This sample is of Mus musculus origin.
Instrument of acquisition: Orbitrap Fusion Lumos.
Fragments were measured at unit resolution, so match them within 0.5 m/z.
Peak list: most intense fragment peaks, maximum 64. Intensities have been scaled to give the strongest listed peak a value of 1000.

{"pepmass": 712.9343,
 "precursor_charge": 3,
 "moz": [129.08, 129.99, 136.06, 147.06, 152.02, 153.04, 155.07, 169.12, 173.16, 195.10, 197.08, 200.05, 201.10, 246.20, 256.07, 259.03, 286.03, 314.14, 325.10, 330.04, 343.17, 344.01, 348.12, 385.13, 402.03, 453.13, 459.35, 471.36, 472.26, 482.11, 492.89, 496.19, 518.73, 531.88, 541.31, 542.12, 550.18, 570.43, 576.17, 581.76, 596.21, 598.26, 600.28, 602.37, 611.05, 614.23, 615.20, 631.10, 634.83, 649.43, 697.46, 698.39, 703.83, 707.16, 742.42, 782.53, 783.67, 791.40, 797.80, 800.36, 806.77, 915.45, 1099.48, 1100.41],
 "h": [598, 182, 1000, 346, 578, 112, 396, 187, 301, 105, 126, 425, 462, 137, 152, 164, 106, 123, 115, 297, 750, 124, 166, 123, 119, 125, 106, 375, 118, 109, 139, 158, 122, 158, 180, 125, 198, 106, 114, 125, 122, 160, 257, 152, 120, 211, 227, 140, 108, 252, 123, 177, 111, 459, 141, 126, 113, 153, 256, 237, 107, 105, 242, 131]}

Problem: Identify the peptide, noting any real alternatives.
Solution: GAAEEADS(ph)EDS(ph)DAEEKPVK, 0.99

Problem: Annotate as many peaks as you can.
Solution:
b2 or y1-H2O 129.08
y1 147.06
b3 200.05
y2 246.20
y3 343.17
y4 471.36
y4 isotope 472.26
y10-H3PO4 2+ 550.18
y5 600.28
y12-H3PO4 2+ 698.39
p-H2O 3+ 707.16
y14-H3PO4 2+ 791.40
y7 800.36
y8 915.45
y10-H3PO4 1099.48
y10-H3PO4 isotope 1100.41

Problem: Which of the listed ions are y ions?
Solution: y1, y2, y3, y4, y5, y7 and y8.

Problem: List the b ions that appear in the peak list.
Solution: b3.

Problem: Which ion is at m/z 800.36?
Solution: m/z 800.36 is due to y7, that is, the last 7 residues (AEEKPVK), charge 1+.